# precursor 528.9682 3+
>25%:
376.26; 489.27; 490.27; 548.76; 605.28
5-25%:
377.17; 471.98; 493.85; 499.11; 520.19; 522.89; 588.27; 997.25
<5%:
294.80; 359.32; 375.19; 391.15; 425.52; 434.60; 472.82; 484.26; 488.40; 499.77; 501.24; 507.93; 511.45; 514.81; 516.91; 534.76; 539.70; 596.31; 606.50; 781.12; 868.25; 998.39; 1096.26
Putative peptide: [+229.1629]-TSTDFSEVIK[+229.1629], 0.99
Molecular formula: C65[13C]8H119N13[15N]2O23; Share of listed intensity explained: 82%; Backbone bonds with an ion: 5 of 9; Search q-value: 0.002; Order not fixed by the main ion series: T1-F5
Assigned peaks: 294.80 -> y3^2; 376.26 -> y1; 377.17 -> y1 iso1; 471.98 -> y2-17; 472.82 -> y2-17 iso1; 489.27 -> y2; 499.11 -> b7^2; 522.89 -> parent-18^3; 539.70 -> b8-18^2; 548.76 -> b8^2; 588.27 -> y3; 605.28 -> b9^2; 781.12 -> b5; 868.25 -> b6; 997.25 -> b7; 998.39 -> b7 iso1; 1096.26 -> b8

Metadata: This one is from Mus musculus. Proteolysis: trypsin. Peptide fragmentation: CID. Low-resolution MS/MS; allow 0.5 m/z on fragment masses.